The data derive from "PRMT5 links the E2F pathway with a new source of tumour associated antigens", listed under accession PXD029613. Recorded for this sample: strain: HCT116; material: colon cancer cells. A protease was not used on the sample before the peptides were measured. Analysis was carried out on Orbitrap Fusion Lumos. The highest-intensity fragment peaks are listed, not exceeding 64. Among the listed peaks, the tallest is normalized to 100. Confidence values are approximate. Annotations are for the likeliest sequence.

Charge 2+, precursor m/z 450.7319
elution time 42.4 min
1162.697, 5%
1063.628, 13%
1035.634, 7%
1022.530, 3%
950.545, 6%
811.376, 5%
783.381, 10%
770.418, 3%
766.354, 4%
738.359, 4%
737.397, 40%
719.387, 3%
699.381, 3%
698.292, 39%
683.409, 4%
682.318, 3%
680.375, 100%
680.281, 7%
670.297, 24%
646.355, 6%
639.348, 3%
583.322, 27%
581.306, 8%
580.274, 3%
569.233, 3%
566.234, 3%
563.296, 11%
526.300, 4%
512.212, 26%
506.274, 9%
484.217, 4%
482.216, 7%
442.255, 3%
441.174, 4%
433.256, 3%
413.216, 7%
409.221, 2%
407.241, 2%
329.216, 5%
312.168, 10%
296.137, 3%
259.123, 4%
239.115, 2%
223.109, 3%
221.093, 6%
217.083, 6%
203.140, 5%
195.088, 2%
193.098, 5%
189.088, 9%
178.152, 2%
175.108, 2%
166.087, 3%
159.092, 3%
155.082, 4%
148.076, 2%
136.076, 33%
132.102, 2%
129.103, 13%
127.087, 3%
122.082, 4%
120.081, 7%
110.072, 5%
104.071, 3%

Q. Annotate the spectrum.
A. imm. H 110.072; int. GP-CO 127.087; imm. Y 136.076; int. GP 155.082; y2 175.108; a2 193.098; int. HG 195.088; b2 221.093; int. TH 239.115; int. THG 296.137; y3 312.168; int. GLTH 409.221; y4 413.216; int. PGLTH 506.274; y5 526.300; int. PGLTHG 563.296; y6 583.322; y7 680.375; y8-H2O 719.387; y8 737.397; b8 783.381

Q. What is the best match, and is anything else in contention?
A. YGPGLTHGV, 99%

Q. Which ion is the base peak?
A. m/z 680.375 = y7; the last 7 residues (PGLTHGV), charge 1+.

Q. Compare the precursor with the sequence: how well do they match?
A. With a calculated m/z of 450.7323, the error comes to -1.0 ppm.

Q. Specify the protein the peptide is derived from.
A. Filamin-A (FLNA, P21333), residues 1871 to 1879.

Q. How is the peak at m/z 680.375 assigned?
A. m/z 680.375: y7, the last 7 residues (PGLTHGV), charge 1+.